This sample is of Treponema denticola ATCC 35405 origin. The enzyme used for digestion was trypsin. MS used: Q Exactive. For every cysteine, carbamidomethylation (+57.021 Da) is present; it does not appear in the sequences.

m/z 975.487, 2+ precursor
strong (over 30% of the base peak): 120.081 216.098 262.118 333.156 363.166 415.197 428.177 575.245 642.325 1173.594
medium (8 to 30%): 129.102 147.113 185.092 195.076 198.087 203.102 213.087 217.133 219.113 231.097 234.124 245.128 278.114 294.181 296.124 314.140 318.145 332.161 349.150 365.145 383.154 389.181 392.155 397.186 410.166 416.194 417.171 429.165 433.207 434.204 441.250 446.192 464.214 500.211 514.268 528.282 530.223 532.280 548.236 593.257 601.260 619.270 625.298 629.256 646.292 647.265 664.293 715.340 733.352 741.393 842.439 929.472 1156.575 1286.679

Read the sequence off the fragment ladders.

The neutral mass calculated from the precursor m/z 975.487 and charge 2+ is 1948.959 Da.

y ions, from the C-terminus, starting at water plus a proton (19.018):
y1 147.113: +128.095 = K
y2 294.181: +147.068 = F
y3 441.250: +147.069 = F
y4 528.282: +87.032 = S
y5 642.325: +114.043 = N
y6 741.393: +99.068 = V
y7 842.439: +101.046 = T
y8 929.472: +87.033 = S
y10 1173.594: +244.122 = a gap that fits F + P, or L/I + M (order open)
y11 1286.679: +113.085 = L/I
Spacing between the final y ion and MH+: 663.29 = a gap, left open

b series, read from the N-terminus, starting from a proton (1.007):
b2 231.097: +230.090 = a gap that fits E + T, or M + V (order open)
b4 446.192: +215.095 = a gap that fits N + T, or Q + S (order open)
b5 593.257: +147.065 = F
b6 664.293: +71.036 = A

That gives [230.090][215.095]FAL[244.122]STVNSFFK; these steps do not settle the rest. Mass does not tell L from I, so L stands for either.

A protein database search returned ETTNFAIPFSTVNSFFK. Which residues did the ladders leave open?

- ET: calculated 230.090, observed 230.090
- TN: calculated 215.091, observed 215.095
- PF: calculated 244.121, observed 244.122
The whole peptide comes to 1948.957 Da, against 1948.959 measured.

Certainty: confident, 99%
Peak labels:
1173.594	y10
575.245	b5-H2O
120.081	imm(F)
216.098	internal TN
642.325	y5
262.118	internal NF
333.156	internal NFA
363.166	internal TNF
428.177	b4-H2O
245.128	internal PF
332.161	internal PFS
528.282	y4
294.181	y2
217.133	internal PF-CO
213.087	b2-H2O
433.207	internal PFST
434.204	internal TNFA
929.472	y8
129.102	y1-H2O
429.165	b4-NH3
349.150	internal NSF
741.393	y6
234.124	internal NF-CO
147.113	y1
593.257	b5
441.250	y3
219.113	internal FA
532.280	internal PFSTV
1156.575	y10-NH3
203.102	a2
664.293	b6
231.097	b2
842.439	y7
625.298	y5-NH3
647.265	b6-NH3
446.192	b4
1286.679	y11
198.087	internal TN-H2O
464.214	internal TTNF